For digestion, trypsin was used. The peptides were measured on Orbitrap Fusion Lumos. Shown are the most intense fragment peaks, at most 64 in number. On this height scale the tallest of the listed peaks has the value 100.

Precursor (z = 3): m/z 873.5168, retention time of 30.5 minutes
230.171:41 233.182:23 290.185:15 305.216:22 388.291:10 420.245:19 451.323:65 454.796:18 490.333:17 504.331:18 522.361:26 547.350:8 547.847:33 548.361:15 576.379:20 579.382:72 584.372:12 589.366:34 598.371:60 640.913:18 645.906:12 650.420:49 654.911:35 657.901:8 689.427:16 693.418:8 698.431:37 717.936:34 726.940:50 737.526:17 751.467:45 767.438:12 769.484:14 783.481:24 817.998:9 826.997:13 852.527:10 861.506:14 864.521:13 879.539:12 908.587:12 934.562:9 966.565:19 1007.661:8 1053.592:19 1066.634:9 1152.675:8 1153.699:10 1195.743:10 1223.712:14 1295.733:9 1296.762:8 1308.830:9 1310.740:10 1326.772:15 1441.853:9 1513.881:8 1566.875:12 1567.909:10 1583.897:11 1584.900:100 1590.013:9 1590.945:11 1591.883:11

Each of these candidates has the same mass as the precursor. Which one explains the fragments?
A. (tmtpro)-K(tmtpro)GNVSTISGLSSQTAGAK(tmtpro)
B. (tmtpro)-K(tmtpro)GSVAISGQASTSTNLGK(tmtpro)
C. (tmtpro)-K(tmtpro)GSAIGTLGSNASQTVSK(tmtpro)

A, that is, (tmtpro)-K(tmtpro)GNVSTISGLSSQTAGAK(tmtpro). Ion types: b and y; matched: 24 for A, 5 for B and 2 for C.

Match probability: 99%
Peak assignments: [(579.382, "y3"), (451.323, "y1"), (598.371, "b6++"), (726.940, "b9++"), (650.420, "y4"), (751.467, "y5"), (698.431, "b8++"), (654.911, "b7++"), (589.366, "b6-H2O++"), (717.936, "b9-H2O++"), (547.847, "b5++"), (522.361, "y2"), (783.481, "b10++"), (305.216, "cleaved tag"), (1053.592, "y8"), (966.565, "y7"), (454.796, "b3++"), (504.331, "b4++"), (737.526, "b1"), (689.427, "b8-H2O++"), (1223.712, "y10"), (861.506, "y6-H2O"), (826.997, "b11++"), (879.539, "y6"), (908.587, "b3"), (645.906, "b7-H2O++"), (1195.743, "b6"), (1310.740, "y11"), (1308.830, "b7"), (817.998, "b11-H2O++"), (1007.661, "b4")]